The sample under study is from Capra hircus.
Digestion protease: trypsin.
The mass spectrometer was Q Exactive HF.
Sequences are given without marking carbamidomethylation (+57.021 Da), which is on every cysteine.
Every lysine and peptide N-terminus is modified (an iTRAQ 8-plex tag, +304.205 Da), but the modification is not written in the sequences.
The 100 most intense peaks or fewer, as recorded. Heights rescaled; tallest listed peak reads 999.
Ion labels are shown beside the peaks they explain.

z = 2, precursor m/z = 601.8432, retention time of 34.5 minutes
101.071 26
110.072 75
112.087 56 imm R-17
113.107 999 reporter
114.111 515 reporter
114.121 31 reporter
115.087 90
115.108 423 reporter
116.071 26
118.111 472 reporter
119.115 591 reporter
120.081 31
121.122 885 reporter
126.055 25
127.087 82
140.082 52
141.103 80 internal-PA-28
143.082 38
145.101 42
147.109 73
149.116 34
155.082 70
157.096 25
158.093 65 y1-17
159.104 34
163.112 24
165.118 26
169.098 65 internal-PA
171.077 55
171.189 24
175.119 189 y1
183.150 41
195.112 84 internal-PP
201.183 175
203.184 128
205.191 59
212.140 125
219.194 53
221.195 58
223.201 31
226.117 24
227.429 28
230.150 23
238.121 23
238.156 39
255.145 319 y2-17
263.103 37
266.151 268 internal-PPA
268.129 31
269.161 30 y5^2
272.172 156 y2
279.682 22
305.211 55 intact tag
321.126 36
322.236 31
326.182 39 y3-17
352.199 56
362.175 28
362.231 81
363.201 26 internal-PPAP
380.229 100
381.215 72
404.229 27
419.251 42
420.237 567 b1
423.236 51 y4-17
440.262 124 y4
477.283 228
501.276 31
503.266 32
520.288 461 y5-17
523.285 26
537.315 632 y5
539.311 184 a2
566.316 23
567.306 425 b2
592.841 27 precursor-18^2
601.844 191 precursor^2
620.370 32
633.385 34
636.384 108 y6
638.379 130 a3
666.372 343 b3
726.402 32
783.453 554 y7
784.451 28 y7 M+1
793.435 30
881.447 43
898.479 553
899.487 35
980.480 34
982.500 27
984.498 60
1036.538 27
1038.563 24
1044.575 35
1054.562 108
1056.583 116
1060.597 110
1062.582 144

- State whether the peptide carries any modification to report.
  No modifications to list.

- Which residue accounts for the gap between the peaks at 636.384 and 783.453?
  A residue mass of 147.068, that of phenylalanine (F), matches the observed gap of 147.069.

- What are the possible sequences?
  DFVPPAPR, probability 99%

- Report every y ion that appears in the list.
  y1, y2, y4, y5, y6 and y7.

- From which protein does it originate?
  Reticulon (RTN4, A0A452DU29), residues 84 to 91.

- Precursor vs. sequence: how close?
  The error is -3.6 ppm, given a calculated m/z of 601.8454.

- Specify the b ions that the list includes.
  b1, b2 and b3.